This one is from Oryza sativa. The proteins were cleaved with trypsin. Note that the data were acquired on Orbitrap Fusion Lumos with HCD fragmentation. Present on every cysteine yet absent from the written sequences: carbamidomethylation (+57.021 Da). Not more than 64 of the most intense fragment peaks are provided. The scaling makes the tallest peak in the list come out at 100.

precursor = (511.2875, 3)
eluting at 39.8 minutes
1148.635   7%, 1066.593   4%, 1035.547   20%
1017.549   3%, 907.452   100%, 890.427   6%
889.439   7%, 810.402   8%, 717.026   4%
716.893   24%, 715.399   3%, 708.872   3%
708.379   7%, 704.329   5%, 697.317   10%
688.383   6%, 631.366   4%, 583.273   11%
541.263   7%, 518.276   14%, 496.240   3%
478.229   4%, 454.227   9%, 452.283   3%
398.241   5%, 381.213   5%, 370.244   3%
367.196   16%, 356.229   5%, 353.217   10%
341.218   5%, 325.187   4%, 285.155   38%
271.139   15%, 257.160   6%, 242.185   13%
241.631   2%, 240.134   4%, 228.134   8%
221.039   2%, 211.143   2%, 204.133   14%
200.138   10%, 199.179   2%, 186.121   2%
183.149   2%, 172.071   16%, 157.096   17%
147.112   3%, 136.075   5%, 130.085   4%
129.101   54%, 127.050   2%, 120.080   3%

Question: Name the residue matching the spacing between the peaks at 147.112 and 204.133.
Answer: The difference is 57.021, which corresponds to glycine (G), residue mass 57.021.

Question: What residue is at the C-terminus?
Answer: Lysine, symbol K.

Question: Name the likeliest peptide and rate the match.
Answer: VGNLLKPLNSEYGK, probability 0.99

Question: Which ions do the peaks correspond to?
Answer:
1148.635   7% y10, 1066.593   4% none, 1035.547   20% y9
1017.549   3% y9-H2O, 907.452   100% y8, 890.427   6% y8-NH3
889.439   7% y8-H2O, 810.402   8% y7, 717.026   4% none
716.893   24% y13++, 715.399   3% none, 708.872   3% none
708.379   7% y13-NH3++, 704.329   5% internal PLNSEY, 697.317   10% y6
688.383   6% y12++, 631.366   4% y11++, 583.273   11% y5
541.263   7% internal PLNSE, 518.276   14% y9++, 496.240   3% y4
478.229   4% y4-H2O, 454.227   9% y8++, 452.283   3% none
398.241   5% internal GNLL, 381.213   5% none, 370.244   3% none
367.196   16% y3, 356.229   5% none, 353.217   10% b7-NH3++
341.218   5% internal NLL, 325.187   4% internal PLN, 285.155   38% internal GNL
271.139   15% b3, 257.160   6% none, 242.185   13% internal LK
241.631   2% none, 240.134   4% none, 228.134   8% internal NL
221.039   2% none, 211.143   2% internal PL, 204.133   14% y2
200.138   10% internal NL-CO, 199.179   2% none, 186.121   2% none
183.149   2% internal PL-CO, 172.071   16% internal GN, 157.096   17% b2
147.112   3% y1, 136.075   5% imm. Y, 130.085   4% y1-NH3
129.101   54% a2, 127.050   2% none, 120.080   3% none